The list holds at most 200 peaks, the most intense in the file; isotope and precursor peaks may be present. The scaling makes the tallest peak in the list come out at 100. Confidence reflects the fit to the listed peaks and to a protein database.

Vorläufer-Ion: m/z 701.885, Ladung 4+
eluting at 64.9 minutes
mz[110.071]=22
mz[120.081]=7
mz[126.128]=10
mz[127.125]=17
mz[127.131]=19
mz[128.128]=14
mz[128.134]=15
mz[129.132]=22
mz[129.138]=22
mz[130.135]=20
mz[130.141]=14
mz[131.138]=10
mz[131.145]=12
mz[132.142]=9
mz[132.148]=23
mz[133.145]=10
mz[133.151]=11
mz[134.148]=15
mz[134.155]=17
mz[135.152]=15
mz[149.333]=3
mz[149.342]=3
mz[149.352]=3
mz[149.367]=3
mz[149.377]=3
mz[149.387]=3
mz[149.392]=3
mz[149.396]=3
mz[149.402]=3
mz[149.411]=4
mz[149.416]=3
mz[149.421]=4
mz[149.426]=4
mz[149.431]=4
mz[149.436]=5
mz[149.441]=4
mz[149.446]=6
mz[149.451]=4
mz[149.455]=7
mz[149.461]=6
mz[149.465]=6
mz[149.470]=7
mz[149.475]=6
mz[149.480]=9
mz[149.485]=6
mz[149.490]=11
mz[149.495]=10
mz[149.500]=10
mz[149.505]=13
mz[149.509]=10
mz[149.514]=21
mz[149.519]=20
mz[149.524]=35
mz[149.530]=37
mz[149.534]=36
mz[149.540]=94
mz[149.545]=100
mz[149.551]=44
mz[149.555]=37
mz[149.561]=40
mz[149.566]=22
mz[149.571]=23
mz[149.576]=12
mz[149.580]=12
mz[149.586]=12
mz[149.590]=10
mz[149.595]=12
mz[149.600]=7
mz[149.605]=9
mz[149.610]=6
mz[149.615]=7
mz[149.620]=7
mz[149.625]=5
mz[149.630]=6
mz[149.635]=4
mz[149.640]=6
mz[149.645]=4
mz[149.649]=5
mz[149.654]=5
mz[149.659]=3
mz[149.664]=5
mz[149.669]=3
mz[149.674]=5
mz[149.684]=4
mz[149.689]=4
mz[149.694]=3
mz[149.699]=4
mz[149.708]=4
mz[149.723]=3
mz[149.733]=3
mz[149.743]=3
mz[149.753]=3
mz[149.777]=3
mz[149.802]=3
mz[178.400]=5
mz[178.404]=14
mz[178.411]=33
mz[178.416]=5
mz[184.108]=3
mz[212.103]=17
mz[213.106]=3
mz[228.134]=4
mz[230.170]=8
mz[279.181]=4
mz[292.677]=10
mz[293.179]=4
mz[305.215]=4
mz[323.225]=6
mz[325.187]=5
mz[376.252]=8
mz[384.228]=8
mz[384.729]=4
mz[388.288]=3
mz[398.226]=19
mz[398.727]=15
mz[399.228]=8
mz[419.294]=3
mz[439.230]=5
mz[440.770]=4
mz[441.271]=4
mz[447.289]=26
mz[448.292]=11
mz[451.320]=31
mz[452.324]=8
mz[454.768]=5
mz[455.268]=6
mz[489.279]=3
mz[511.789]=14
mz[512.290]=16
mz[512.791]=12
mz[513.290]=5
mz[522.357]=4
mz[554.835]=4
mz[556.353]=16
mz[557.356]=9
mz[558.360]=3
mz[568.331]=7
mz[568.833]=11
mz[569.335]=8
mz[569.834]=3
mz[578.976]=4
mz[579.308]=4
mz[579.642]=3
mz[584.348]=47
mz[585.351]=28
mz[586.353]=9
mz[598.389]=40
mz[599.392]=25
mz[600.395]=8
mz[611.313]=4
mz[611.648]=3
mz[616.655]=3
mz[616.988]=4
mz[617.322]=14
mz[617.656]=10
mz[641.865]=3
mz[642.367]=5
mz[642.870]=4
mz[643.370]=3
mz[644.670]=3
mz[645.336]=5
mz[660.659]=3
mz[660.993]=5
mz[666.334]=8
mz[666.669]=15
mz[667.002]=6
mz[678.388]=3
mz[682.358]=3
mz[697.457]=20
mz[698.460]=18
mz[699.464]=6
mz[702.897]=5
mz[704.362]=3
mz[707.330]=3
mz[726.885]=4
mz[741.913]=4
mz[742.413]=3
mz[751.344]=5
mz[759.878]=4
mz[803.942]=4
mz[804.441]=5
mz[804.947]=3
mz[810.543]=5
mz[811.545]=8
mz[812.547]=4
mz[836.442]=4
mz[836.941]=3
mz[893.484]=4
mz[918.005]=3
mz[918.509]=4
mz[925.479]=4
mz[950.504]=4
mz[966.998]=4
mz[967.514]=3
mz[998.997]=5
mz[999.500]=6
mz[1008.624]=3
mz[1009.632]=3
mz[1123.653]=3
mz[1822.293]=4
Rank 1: [TMTpro]-AAHPNLNLFAAGHDGGM[Oxidation]IVFK[TMTpro] (prob. 0.98)
Modifications: a TMTpro tag on the N-terminus, oxidation on M17 and a TMTpro tag on K21
Calculated monoisotopic mass: 2803.5089 Da
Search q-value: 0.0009
Precursor neutral mass: 2803.511 Da
Termini: one end was not made by the enzyme
Marked peaks:
| m/z | ion |
|---|---|
| 584.348 | b3 |
| 598.389 | y2 |
| 451.320 | y1 |
| 585.351 | b3 isotope |
| 447.289 | b2 |
| 599.392 | y2 isotope |
| 132.148 | tag reporter |
| 129.138 | tag reporter |
| 110.071 | imm(H) |
| 129.132 | tag reporter |
| 697.457 | y3 |
| 130.135 | tag reporter |
| 127.131 | tag reporter |
| 398.226 | b5^2 |
| 698.460 | y3 isotope |
| 127.125 | tag reporter |
| 134.155 | tag reporter |
| 512.290 | b7^2 isotope |
| 556.353 | a3 |
| 134.148 | tag reporter |
| 135.152 | tag reporter |
| 128.134 | tag reporter |
| 398.727 | b5^2 isotope |
| 130.141 | tag reporter |
| 128.128 | tag reporter |
| 511.789 | b7^2 |
| 512.791 | b7^2 2nd isotope |
| 131.145 | tag reporter |
| 448.292 | b2 isotope |
| 133.151 | tag reporter |
| 131.138 | tag reporter |
| 126.128 | tag reporter |
| 133.145 | tag reporter |
| 292.677 | b3^2 |
| 586.353 | b3 2nd isotope |
| 132.142 | tag reporter |
| 557.356 | a3 isotope |
| 399.228 | b5^2 2nd isotope |
| 452.324 | y1 isotope |
| 600.395 | y2 2nd isotope |
| 376.252 | b1 |
| 568.331 | b8^2 |
| 120.081 | imm(F) |
| 699.464 | y3 2nd isotope |
| 454.768 | b6^2 |
| 325.187 | PNL internal |
| 810.543 | y4 |
| 439.230 | PNLN internal |
| 513.290 | b7^2 3rd isotope |
| 642.367 | b9^2 isotope |
| 616.988 | b16^3 isotope |
| 305.215 | tag ion |
| 642.870 | b9^2 2nd isotope |
| 293.179 | b3^2 isotope |
| 641.865 | b9^2 |
| 643.370 | b9^2 3rd isotope |
| 616.655 | b16^3 |
| 558.360 | a3 2nd isotope |
| 682.358 | y10-NH3^2 |
| 419.294 | a2 |

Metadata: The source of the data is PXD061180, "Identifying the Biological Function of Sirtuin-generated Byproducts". The sample originates from Homo sapiens. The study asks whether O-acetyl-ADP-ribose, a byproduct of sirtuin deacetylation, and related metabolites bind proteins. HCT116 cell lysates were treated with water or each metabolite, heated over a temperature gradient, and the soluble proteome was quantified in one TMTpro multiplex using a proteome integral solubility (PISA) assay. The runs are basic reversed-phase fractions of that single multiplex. The sample: strain: HCT116; material: cell lysate; extract: soluble fraction after 48-58 °C heat gradient; multiplexed treatments: water control, O-acetyl-ADP-ribose, ADP-ribose, nicotinamide, NAD, AMP (1 mM each). Enzyme: trypsin. Precursors were fragmented using HCD; instrument: Orbitrap Fusion Lumos.